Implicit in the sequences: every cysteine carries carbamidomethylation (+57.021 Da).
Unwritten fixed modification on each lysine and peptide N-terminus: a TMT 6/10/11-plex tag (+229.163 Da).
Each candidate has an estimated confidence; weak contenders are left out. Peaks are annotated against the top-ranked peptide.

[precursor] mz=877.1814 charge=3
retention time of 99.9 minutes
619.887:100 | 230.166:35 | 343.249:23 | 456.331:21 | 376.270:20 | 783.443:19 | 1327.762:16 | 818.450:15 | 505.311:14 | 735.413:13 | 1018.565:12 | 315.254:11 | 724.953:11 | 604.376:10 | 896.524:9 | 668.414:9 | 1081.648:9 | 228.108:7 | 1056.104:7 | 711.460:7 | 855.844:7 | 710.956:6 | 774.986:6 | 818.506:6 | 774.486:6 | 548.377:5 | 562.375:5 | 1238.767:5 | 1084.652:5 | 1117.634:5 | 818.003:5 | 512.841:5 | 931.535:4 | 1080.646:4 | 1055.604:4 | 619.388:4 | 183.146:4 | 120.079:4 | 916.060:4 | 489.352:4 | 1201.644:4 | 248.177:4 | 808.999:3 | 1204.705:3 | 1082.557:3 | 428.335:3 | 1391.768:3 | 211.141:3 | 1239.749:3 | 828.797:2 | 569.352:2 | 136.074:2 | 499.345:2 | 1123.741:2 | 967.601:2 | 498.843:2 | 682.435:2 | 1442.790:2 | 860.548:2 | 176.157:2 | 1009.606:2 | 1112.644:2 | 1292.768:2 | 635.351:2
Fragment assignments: int LP-28 (183.146), int LP (211.141), tag ion (230.166), a1 (315.254), b1 (343.249), y1 (376.270), a2 (428.335), b2 (456.331), y2 (505.311), b5^2 (512.841), b6^2 (562.375), int PNK (569.352), y3 (604.376), b7^2 (619.887), b8^2 (668.414), int LPNK (682.435), b9^2 (724.953), y4 (735.413), b10^2 (774.486), b10^2 iso1 (774.986), int PNKVD (783.443), b11-18^2 (808.999), b11^2 (818.003), y5-64 (818.450), b11^2 iso1 (818.506), precursor-64^3 (855.844), y6-64 (931.535), y7-64 (1018.565), y7 (1082.557), y8-64 (1117.634), b6 (1123.741), b7 (1238.767), y10-64 (1327.762), y10 (1391.768), y11-64 (1442.790)
Shortlist:
#1 ILPNKVDPLVSLM(ox)MVEK (prob. 95%)
Error: -13.0 ppm; Order taken from the database: P3-K5, L12-M13

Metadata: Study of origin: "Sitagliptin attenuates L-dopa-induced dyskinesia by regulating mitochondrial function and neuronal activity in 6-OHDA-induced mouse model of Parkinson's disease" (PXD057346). Species: Mus musculus. Conditions of this sample: run type: fraction series; material: striatum; mixed conditions: vehicle + L-dopa and sitagliptin + L-dopa; fraction: fraction 03. Digestion was done with trypsin. Setup: Orbitrap Exploris 240, HCD.